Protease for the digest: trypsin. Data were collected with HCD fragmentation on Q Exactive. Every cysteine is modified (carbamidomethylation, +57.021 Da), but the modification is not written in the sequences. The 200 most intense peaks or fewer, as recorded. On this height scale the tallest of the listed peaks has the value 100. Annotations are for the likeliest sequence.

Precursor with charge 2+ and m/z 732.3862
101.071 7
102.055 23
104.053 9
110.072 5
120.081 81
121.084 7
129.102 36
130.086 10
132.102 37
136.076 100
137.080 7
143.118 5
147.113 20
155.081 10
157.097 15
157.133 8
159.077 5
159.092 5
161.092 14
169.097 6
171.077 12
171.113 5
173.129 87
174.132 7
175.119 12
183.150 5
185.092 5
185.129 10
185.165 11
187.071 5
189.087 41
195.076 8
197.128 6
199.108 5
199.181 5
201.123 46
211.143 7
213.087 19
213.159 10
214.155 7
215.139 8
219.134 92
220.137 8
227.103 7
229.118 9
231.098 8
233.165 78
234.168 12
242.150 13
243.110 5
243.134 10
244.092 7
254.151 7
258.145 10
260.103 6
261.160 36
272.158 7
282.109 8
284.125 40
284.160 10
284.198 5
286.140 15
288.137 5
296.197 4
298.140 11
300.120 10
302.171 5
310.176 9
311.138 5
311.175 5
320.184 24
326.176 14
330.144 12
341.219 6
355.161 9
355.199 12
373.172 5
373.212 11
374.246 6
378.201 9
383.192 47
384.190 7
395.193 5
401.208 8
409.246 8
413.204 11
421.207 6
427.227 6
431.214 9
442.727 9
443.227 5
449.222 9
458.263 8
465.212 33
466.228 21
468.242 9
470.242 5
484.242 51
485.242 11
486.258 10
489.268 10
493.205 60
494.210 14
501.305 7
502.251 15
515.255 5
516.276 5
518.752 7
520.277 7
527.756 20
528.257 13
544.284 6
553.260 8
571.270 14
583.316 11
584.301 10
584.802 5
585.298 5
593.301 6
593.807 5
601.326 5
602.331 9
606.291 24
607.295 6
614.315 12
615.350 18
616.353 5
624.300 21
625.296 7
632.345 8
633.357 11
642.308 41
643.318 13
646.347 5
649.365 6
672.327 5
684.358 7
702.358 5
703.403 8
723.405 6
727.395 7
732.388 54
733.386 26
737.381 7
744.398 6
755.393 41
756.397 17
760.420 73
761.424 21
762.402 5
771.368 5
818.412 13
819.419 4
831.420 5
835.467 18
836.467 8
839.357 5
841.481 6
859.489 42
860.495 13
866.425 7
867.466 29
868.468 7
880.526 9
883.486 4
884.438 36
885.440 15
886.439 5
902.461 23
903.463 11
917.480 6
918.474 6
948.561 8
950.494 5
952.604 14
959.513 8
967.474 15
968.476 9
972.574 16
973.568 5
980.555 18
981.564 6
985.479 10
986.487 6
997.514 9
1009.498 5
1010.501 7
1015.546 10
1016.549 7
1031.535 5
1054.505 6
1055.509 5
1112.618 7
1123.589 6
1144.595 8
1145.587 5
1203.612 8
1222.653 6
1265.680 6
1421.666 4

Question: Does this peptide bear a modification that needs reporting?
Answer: Modifications to report: none.

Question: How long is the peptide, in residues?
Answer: The peptide is 14 residues long.

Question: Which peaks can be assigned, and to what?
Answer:
y1+ 132.102
y2+ 219.134
y3+ 320.184
y4+ 449.222
y12+ 1203.612
b2+ 261.160
b7+ 744.398
b8+ 831.420
b9+ 902.461
b10+ 1015.546
b11+ 1144.595
y2-H2O+ 201.123
y3-H2O+ 302.171
y4-H2O+ 431.214
y10-H2O+ 1031.535
a2+ 233.165
prec++ 732.388
int SAI-H2O 254.151
int SAI 272.158
int PGE 284.125
int GEV 286.140
int PGEV 383.192
int PGEVT 484.242
int PGEVTS 571.270
Imm-E 102.055
Imm-F 120.081
Imm-F M+1 121.084
y2+ M+1 220.137
a2+ M+1 234.168
int PGEVT M+1 485.242
b9+ M+1 903.463
b10+ M+1 1016.549

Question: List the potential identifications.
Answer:
1. FLPGEVTSAIETSL: firm, 99%

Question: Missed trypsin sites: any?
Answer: None were missed.

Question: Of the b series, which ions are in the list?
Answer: b2, b7, b8, b9, b10 and b11.

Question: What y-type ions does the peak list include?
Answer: y1, y2, y3, y4 and y12.